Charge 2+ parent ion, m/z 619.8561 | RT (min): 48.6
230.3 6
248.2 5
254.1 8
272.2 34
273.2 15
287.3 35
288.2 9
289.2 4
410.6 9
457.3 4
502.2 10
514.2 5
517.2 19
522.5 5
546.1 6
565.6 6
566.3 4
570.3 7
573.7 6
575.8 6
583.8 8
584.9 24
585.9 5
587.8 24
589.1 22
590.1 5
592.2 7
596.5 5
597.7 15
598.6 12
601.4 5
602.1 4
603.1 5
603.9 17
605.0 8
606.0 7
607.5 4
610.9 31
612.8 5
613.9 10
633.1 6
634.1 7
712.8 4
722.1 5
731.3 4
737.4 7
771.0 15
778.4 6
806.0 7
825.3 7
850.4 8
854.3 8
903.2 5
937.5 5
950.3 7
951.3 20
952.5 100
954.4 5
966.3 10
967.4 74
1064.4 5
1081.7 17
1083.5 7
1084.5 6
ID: [TMT6plex]-GTNPGPTPIR (prob. 0.95)
Mods: a TMT 6/10/11-plex tag on the N-terminus | Chemical formula: C51[13C]4H92N15[15N]O16 | Theoretical neutral mass: 1237.6982 Da | Mass error: -0.4 ppm | Intensity explained: 29% | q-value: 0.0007 | Source protein: Uncharacterized protein (PAPYR_5601, A0ABQ8UK89) | Position in protein: 632-641 | Species: Paratrimastix pyriformis | Order not fixed by the main ion series: T2-N3, P4-T7
Assigned peaks:
230.3 6 none
248.2 5 none
254.1 8 none
272.2 34 none
273.2 15 none
287.3 35 b1
288.2 9 none
289.2 4 none
410.6 9 none
457.3 4 none
502.2 10 b3
514.2 5 none
517.2 19 none
522.5 5 none
546.1 6 none
565.6 6 none
566.3 4 y5-NH3
570.3 7 none
573.7 6 none
575.8 6 none
583.8 8 none
584.9 24 none
585.9 5 none
587.8 24 none
589.1 22 none
590.1 5 none
592.2 7 none
596.5 5 none
597.7 15 none
598.6 12 none
601.4 5 none
602.1 4 none
603.1 5 none
603.9 17 none
605.0 8 none
606.0 7 none
607.5 4 none
610.9 31 precursor-H2O^2
612.8 5 none
613.9 10 none
633.1 6 none
634.1 7 none
712.8 4 none
722.1 5 none
731.3 4 none
737.4 7 y7
771.0 15 none
778.4 6 none
806.0 7 none
825.3 7 none
850.4 8 none
854.3 8 b7
903.2 5 none
937.5 5 none
950.3 7 none
951.3 20 b8
952.5 100 y9
954.4 5 none
966.3 10 none
967.4 74 none
1064.4 5 b9
1081.7 17 none
1083.5 7 none
1084.5 6 none

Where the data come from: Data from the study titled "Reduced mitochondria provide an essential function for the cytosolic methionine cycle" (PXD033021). Taxonomy: Paratrimastix pyriformis. Sample conditions: material: cells; tmt channels: differential centrifugation subcellular fractions (LOPIT). Enzyme used for proteolysis: trypsin. Measured on Orbitrap Fusion (CID). Low-resolution MS/MS; allow 0.5 m/z on fragment masses.